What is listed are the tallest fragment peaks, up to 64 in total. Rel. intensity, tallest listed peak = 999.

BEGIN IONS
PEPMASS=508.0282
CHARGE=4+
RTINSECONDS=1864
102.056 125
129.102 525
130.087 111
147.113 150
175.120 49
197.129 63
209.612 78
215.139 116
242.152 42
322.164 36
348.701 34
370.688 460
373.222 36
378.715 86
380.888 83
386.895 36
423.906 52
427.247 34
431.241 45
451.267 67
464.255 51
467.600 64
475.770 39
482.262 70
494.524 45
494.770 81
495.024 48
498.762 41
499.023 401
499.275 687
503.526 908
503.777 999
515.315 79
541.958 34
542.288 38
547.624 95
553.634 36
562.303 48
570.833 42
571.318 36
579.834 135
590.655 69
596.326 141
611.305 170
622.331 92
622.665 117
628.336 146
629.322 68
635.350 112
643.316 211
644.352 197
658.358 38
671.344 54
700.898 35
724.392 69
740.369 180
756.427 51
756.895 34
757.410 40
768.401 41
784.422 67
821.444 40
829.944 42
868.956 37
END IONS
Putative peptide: ELKEEIEEKNRENLKK (high)
Modified residues: none
Elemental formula: C86H149N25O31
Calculated monoisotopic mass: 2028.0851 Da
Error: -0.7 ppm
Share of listed intensity explained: 56%
Protein match: Rho-associated protein kinase 1 (ROCK1, Q13464)
Observed mass: 2028.084 Da
Residues the ladder does not order: N10-K15
Peaks accounted for:
a1	102.06
y1-H2O	129.10
y1-NH3	130.09
y1	147.11
a2	215.14
y9^3+	386.90
y7^2+	451.27
y11^3+	467.60
y15^4+	475.77
b4-H2O	482.26
precursor-H2O^4+	503.53
precursor-NH3^4+	503.78
y8^2+	515.32
y13^3+	553.63
y9-H2O^2+	570.83
y9-NH3^2+	571.32
y9^2+	579.83
y14^3+	596.33
b5-H2O	611.31
b15^3+	628.34
b5	629.32
y10-H2O^2+	635.35
y10^2+	644.35
y11^2+	700.90
b6-H2O	724.39
y12-H2O^2+	756.43
y12-NH3^2+	756.90
y13^2+	829.94
b14-H2O^2+	868.96

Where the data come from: Sampled organism(s): Homo sapiens. Recorded for this sample: material: cultured breast cancer cells; fraction: 01. For digestion, trypsin was used. The peptide ions were fragmented by HCD.